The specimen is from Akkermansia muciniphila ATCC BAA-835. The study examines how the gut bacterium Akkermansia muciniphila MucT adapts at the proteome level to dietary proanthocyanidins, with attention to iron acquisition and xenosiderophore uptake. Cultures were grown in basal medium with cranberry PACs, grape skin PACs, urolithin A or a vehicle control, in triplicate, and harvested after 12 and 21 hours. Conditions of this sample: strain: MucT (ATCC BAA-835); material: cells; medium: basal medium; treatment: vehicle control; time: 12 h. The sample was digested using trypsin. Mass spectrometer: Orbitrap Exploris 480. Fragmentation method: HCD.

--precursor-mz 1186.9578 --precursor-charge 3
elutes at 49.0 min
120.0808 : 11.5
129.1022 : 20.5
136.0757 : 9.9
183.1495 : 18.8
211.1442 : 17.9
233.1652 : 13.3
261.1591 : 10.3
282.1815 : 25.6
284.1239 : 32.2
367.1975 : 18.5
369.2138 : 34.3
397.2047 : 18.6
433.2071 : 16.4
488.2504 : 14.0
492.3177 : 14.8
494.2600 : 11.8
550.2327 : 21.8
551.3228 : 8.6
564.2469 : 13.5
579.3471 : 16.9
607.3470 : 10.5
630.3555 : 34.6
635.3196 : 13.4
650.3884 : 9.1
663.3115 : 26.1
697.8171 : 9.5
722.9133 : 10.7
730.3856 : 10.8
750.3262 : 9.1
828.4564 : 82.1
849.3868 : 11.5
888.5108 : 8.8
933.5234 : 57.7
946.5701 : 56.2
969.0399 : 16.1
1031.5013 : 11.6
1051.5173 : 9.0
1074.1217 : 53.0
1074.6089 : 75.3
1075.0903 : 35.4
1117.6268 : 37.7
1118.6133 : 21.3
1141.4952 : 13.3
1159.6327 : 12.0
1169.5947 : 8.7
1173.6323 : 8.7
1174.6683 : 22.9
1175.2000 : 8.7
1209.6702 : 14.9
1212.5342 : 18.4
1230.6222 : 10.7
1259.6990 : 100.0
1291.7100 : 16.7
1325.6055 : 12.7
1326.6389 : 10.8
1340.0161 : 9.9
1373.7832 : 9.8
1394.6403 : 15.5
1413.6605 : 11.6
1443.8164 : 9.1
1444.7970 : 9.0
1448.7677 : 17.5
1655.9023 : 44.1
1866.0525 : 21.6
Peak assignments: 367.1975 y3 +GYK | 551.3228 y5 +AL | 650.3884 y6 +V | 946.5701 y9 +PAK | 1259.6990 y12 +PTD | 630.3555 y12^2+ | 1443.8164 y14 +AL | 1655.9023 y16 +PD | 828.4564 y16^2+ | 1866.0525 y18 +PI | 933.5234 y18^2+ | 969.0399 y19^2+ +A | 1074.1217 y21^2+ +PL | 1117.6268 y22^2+ +S | 1209.6702 y24^2+ +AL | 1448.7677 y28^2+ | 261.1591 b2 +IF | 433.2071 b4 +GD | 564.2469 b5 +M | 663.3115 b6 +V | 849.3868 b8 +GE | 1141.4952 b10 +EY | 1212.5342 b11 +A | 1325.6055 b12 +L | 129.1022 y1-H2O | 1394.6403 b13-H2O | 233.1652 a2 | 635.3196 a6 | 183.1495 int(PL-CO) | 211.1442 int(PL) | 282.1815 int(PLA) | 284.1239 int(PDA) | 369.2138 int(ALSP) | 492.3177 int(PLAPI) | 494.2600 int(PIPDA) | 607.3470 int(PIPDAL) | 120.0808 immonium F | 136.0757 immonium Y
Best candidate: IFGDMVGEEYALSPLAPIPDALPTDPAKVALGYK
Confidence: secure, 99%
Modified residues: none; Chemical formula: C165H256N36O49S; Theoretical neutral mass: 3557.8368 Da; Error: +4.2 ppm; Matched intensity: 70%; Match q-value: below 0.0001; Protein match: Cytochrome-c peroxidase (Amuc_1091, B2UR32); Protein positions: 143-176; Species: Akkermansia muciniphila; Order not fixed by the main ion series: I1-F2, G3-D4, G7-E8, E9-Y10, P14-L15, P17-I18, P19-D20, A21-L22, P23-D25, P26-K28, A30-L31, G32-K34